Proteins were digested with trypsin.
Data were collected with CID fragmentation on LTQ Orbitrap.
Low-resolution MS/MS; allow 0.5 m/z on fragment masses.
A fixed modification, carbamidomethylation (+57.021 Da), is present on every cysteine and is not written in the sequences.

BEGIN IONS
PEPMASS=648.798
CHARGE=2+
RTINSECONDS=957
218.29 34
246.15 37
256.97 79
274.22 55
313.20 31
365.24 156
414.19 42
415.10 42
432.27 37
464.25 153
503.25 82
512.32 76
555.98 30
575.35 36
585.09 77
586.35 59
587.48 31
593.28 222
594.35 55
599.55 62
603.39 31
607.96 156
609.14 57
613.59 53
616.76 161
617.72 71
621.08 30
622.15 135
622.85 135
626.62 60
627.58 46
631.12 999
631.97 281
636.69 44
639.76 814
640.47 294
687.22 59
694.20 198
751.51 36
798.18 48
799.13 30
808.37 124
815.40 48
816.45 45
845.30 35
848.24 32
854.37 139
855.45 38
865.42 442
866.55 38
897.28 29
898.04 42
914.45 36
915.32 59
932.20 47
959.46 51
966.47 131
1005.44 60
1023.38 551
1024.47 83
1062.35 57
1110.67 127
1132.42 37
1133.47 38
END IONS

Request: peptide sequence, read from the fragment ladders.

Precursor record: m/z 648.798 | charge 2+ | neutral mass 1295.581 Da.

y ladder, starting at 19.018 for water plus a proton, read from the C-terminus:
y2 218.29: +199.27 = a gap that could be A + K/Q
y3 365.24: +146.95 = possibly F, or M(+15.99)
y4 464.25: +99.01 = V
y5 593.28: +129.03 = E
y6 694.20: +100.92 = T
y7 808.37: +114.17 = N
y8 865.42: +57.05 = G
y9 966.47: +101.05 = T
y10 1023.38: +56.91 = G
y11 1110.67: +87.29 = S
From the final y ion to the full peptide (MH+): 185.92 = W

b fragments, read from the N-terminus, starting with one proton (1.007):
b2 274.22: +273.21 = a gap that could be C(+57.02) + L/I, or S + W
b4 432.27: +158.05 = a gap that could be A + S, or G + T
b6 603.39: +171.12 = a gap that could be G + N

These steps get as far as WSGTGNTEV<gap 146.95><gap 199.27>, leaving the gaps open.

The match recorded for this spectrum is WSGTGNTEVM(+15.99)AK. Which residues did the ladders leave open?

146.95 Da is M(+15.99), whose residues add up to 147.035.
199.27 Da is AK, whose residues add up to 199.132.
Whole peptide: calculated 1295.582 Da, measured 1295.581.

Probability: 99%
Fragment matches:
- 218.29: y2
- 246.15: a2
- 274.22: b2
- 313.20: b3-H2O
- 365.24: y3
- 414.19: b4-H2O
- 432.27: b4
- 464.25: y4
- 503.25: y10-H2O^2
- 512.32: y10^2
- 593.28: y5
- 594.35: y5 isotope
- 603.39: b6
- 639.76: precursor-H2O^2
- 687.22: b7-NH3
- 694.20: y6
- 808.37: y7
- 815.40: b8-H2O
- 865.42: y8
- 866.55: y8 isotope
- 914.45: b9-H2O
- 915.32: b9-NH3
- 966.47: y9
- 1005.44: y10-H2O
- 1023.38: y10
- 1024.47: y10 isotope
- 1062.35: b10-NH3
- 1110.67: y11
- 1132.42: b11-H2O
- 1133.47: b11-NH3